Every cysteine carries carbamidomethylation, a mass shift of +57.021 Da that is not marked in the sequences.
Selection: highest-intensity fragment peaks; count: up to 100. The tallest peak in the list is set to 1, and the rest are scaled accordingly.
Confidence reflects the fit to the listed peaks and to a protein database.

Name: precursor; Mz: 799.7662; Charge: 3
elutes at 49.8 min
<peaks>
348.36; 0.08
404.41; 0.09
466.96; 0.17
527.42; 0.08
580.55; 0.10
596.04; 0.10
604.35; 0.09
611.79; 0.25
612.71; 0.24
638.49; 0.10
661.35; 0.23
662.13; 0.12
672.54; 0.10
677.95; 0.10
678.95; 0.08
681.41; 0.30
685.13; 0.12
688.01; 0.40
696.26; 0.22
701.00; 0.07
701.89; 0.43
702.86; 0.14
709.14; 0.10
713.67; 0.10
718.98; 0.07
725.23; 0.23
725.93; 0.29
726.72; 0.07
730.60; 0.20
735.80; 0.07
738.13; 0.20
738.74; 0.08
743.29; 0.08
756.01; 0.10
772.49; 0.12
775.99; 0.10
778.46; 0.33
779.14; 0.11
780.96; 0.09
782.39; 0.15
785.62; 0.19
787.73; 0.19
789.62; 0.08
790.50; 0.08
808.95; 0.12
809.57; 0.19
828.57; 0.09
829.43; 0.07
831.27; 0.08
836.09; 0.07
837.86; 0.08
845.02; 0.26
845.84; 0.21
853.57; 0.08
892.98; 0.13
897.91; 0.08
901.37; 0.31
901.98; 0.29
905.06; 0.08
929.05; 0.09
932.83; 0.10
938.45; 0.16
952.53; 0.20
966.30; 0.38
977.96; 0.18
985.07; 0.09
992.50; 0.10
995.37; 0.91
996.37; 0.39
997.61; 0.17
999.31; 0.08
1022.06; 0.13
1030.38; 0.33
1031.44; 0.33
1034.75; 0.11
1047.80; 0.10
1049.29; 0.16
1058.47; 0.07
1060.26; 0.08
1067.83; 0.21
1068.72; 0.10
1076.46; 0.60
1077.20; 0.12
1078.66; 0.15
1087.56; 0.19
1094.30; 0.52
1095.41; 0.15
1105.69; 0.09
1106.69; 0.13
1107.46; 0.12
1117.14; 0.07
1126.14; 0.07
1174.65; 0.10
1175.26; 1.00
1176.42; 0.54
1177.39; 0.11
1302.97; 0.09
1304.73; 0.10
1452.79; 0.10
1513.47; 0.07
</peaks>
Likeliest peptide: [Gln->pyro-Glu]-QIIEELTHEVKVGEIYEGTVK (prob. 0.99)
PTMs: cyclisation to pyroglutamate on the N-terminus | Calculated mass: 2396.2475 Da | Precursor error: +12.2 ppm | Explained intensity: 45% | From protein: Polyribonucleotide nucleotidyltransferase (pnp, A0A2T5IRH4) | Location: 614-634 | Organism: Trichococcus patagoniensis
Identified fragments:
- b4, 466.96
- b5, 596.04
- y11(2+), 611.79
- y12(2+), 661.35
- y6, 696.26
- b12(2+), 701.89
- b6, 709.14
- y13(2+), 725.93
- b13(2+), 730.60
- y15-H2O(2+), 836.09
- y15(2+), 845.02
- y16(2+), 901.37
- b16(2+), 932.83
- y8, 938.45
- y17(2+), 966.30
- y9, 995.37
- y9+i, 996.37
- y18(2+), 1030.38
- b9-H2O, 1058.47
- b9 or b19(2+), 1076.46
- y10, 1094.30
- y10+i, 1095.41
- b20-H2O(2+), 1117.14
- b20(2+), 1126.14
- b10, 1175.26
- b10+i, 1176.42

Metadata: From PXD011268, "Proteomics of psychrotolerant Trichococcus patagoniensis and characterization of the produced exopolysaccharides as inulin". The sample was taken from Trichococcus patagoniensis. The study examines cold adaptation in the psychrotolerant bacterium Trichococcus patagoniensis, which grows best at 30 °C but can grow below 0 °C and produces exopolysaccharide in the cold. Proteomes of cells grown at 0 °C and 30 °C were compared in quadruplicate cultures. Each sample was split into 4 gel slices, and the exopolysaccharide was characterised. Experimental condition: strain: DSM 18806T; material: cells; treatment: growth at 0 °C; extract: French press lysate, in-gel tryptic digest; fraction: gel slice b. The digest was prepared with trypsin. Acquisition: CID on LTQ Orbitrap. Fragment masses are of low resolution, good to about 0.5 m/z.